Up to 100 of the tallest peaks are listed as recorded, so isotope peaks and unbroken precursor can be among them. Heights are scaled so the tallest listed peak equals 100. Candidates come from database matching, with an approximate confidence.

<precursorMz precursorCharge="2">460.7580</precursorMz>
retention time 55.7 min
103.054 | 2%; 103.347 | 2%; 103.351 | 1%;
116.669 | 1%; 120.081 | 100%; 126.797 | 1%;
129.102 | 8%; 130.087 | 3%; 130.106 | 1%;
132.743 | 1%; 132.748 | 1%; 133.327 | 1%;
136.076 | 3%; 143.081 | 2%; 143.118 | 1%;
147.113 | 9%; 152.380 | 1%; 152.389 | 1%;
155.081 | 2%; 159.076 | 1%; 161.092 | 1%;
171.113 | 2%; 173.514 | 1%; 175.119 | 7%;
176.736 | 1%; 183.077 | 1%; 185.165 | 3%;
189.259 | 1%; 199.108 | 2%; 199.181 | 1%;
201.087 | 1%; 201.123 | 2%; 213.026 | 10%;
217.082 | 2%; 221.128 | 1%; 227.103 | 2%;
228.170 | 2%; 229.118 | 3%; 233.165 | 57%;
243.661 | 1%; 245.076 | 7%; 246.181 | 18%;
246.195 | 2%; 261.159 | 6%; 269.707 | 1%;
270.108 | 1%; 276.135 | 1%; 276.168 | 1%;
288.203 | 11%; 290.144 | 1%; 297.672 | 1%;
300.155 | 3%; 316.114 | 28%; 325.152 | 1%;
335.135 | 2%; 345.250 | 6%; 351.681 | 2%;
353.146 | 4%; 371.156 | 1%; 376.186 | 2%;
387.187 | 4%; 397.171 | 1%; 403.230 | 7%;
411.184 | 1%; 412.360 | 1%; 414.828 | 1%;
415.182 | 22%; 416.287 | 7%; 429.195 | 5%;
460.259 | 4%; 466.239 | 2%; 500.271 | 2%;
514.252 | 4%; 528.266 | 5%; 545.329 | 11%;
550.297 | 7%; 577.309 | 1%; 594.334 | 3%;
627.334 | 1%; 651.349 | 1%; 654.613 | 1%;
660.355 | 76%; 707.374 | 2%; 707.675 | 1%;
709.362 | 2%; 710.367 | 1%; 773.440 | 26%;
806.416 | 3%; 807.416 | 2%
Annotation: 120.081 Imm-F, 660.355 y6, 233.165 a2, 316.114 DEA internal, 773.440 y7, 415.182 DEAV internal, 246.181 y2, 545.329 y5, 147.113 y1, 129.102 y1-H2O, 245.076 DE internal, 416.287 y4, 261.159 b2, 345.250 y3, 429.195 LDEA internal, 300.155 EAV internal, 130.087 y1-NH3, 229.118 LD internal, 201.123 LD-CO internal, 228.170 y2-H2O, 376.186 b3, 217.082 DE-CO internal, 171.113 AV internal, 201.087 EA internal, 183.077 EA-H2O internal, 143.118 AV-CO internal, 130.106 y1-H2O 13C
Sequence: FLDEAVVK
Confidence in the match: 0.99
Runners-up: n/a
Modifications: none
Theoretical neutral mass: 919.5015 Da
Bonds covered: 7 of 7
From protein: Calsyntenin-2 (CLSTN2, A0A2B4S5H8)
Location: 753-760
Organism: Stylophora pistillata

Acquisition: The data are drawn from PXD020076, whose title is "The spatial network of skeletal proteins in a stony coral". Sample origin: Stylophora pistillata. Conditions of this sample: material: skeleton (cleaned skeletal powder); treatment: BS3 cross-linking; extract: EDTA-soluble skeletal organic matrix. Peptides were generated by digestion with trypsin. Which instrument? Q Exactive HF.